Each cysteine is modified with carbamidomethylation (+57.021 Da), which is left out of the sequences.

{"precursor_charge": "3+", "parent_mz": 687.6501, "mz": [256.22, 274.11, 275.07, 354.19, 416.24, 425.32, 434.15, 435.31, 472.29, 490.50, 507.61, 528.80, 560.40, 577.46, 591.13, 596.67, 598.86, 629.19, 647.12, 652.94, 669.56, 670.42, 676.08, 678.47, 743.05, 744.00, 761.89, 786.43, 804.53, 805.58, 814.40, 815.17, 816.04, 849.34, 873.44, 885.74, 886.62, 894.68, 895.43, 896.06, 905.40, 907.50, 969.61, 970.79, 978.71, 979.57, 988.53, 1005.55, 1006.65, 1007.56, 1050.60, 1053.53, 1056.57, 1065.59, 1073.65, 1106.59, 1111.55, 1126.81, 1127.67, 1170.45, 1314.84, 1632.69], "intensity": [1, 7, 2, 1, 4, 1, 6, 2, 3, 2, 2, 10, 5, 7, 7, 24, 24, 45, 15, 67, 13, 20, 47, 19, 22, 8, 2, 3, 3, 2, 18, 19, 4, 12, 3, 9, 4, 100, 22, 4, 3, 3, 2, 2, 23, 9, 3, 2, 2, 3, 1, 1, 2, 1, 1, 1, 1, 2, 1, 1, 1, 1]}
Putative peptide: HPHDIIDDINSGAVE[+14.0157]CPAS [0.90]
Modified residues: methylation on E15 | Calculated monoisotopic mass: 2059.9269 Da | Explained intensity: 64% | Protein: Large ribosomal subunit protein uL11 (RPL12, P30050) | Location: 147-165 | Protein's organism: Homo sapiens | Order taken from the database: H1-D8, G12-A13, P17-A18
Peak identities:
y3 274.11
y4-18 416.24
y4 434.15
y4 13C 435.31
b8(2+) 472.29
b9(2+) 528.80
b16(3+) 596.67
b11(2+) or b17(3+) 629.19
b18(3+) 652.94
y6 676.08
b14(2+) 743.05
y8-18 786.43
y8 804.53
y8 13C 805.58
b15(2+) 814.40
y9-18 873.44
b16-18(2+) or b16-17(2+) 885.74
b16(2+) 894.68
b18-18(2+) 969.61
b18(2+) 978.71
y10-17 988.53
b9 1056.57
b10 1170.45

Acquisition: organism=Homo sapiens. Experimental condition: strain: MCF-7; material: cells; extract: immunoprecipitate, in-gel trypsin digest. The protease here was trypsin. Fragments were measured at unit resolution, so match them within 0.5 m/z.